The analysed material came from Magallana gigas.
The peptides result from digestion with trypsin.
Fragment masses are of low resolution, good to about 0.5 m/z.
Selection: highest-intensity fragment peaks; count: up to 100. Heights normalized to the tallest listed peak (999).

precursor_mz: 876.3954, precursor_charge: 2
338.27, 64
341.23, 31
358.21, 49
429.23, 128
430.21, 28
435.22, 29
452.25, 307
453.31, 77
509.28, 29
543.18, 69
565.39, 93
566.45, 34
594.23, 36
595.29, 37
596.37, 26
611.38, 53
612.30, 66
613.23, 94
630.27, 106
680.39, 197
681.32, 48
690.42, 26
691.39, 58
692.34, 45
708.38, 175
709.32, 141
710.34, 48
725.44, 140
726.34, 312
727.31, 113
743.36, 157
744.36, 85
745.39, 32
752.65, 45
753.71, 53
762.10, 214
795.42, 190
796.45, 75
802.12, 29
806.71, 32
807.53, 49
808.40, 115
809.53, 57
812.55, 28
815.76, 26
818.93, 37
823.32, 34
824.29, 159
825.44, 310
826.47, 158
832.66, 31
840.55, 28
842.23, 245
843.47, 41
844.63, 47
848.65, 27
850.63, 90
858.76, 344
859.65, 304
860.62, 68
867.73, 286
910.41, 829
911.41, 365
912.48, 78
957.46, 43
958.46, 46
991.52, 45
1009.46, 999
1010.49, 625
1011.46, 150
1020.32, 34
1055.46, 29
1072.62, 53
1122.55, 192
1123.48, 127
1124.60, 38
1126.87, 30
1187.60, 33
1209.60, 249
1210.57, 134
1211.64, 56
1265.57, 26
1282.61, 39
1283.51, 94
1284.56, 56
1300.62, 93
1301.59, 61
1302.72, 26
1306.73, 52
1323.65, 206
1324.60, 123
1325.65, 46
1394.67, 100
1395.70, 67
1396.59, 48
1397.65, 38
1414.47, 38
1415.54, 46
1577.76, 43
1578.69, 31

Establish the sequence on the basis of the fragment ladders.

Charge 2+ and m/z 876.3954 put the neutral mass of the precursor at 1750.776 Da.

y-ion ladder, read starting at the C-terminus, from H2O plus a proton (19.018):
y2 338.27: +319.25 = maybe R + Y; order not shown
y3 452.25: +113.98 = N
y4 565.39: +113.14 = L/I
y5 680.39: +115.00 = D
y6 795.42: +115.03 = D
y7 910.41: +114.99 = D
y8 1009.46: +99.05 = V
y9 1122.55: +113.09 = L/I
y10 1209.60: +87.05 = S
y11 1323.65: +114.05 = N
y12 1394.67: +71.02 = A
Remainder from the last y ion to MH+: 357.11 = unidentified residues

In the b series, reading runs from the N-terminus and begins at a proton (1.007):
b? 358.21: +357.20 = unidentified residues
b? 429.23: +71.02 = A
b? 543.18: +113.95 = N
b? 630.27: +87.09 = S
b? 743.36: +113.09 = L/I
b? 957.46: +214.10 = maybe D + V, or L/I + T; order not shown
b? 1072.62: +115.16 = D
b? 1187.60: +114.98 = D
b? 1300.62: +113.02 = L/I
b? 1577.76: +277.14 = maybe N + Y; order not shown
Last b ion to MH+ minus water: 156.01 = R

Joining the ladders at b 1577.76 and y 338.27: 163.24 = Y

Putting the steps together: <gap 357.20>ANSLVDDDLNYR. This is not a full sequence. I and L are not distinguished.

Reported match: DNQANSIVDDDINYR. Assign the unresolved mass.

The gap of 357.20 is DNQ, calculated 357.128.
Peptide mass: 1750.776 Da (calculated).

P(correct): 0.99
Peak assignments:
338.27	y2 +YR
452.25	y3 +N
565.39	y4 +I
680.39	y5 +D
795.42	y6 +D
910.41	y7 +D
1009.46	y8 +V
1122.55	y9 +I
1209.60	y10 +S
1323.65	y11 +N
1394.67	y12 +A
762.10	y13(2+) +Q
818.93	y14(2+) +N
358.21	b3 +DNQ
429.23	b4 +A
543.18	b5 +N
630.27	b6 +S
743.36	b7 +I
957.46	b9 +VD
1072.62	b10 +D
1187.60	b11 +D
1300.62	b12 +I
1577.76	b14 +NY
435.22	y3-17
991.52	y8-18
341.23	b3-17
612.30	b6-18
613.23	b6-17
726.34	b7-17
825.44	b8-17
1055.46	b10-17
1282.61	b12-18
1283.51	b12-17
867.73	precursor-18(2+)
430.21	b4 M+1
453.31	y3 M+1
566.45	y4 M+1
681.32	y5 M+1
727.31	b7-17 M+1
744.36	b7 M+1
796.45	y6 M+1
826.47	b8-17 M+1
911.41	y7 M+1
1010.49	y8 M+1
1123.48	y9 M+1
1210.57	y10 M+1
1284.56	b12-17 M+1
1301.59	b12 M+1
1324.60	y11 M+1
1395.70	y12 M+1
1578.69	b14 M+1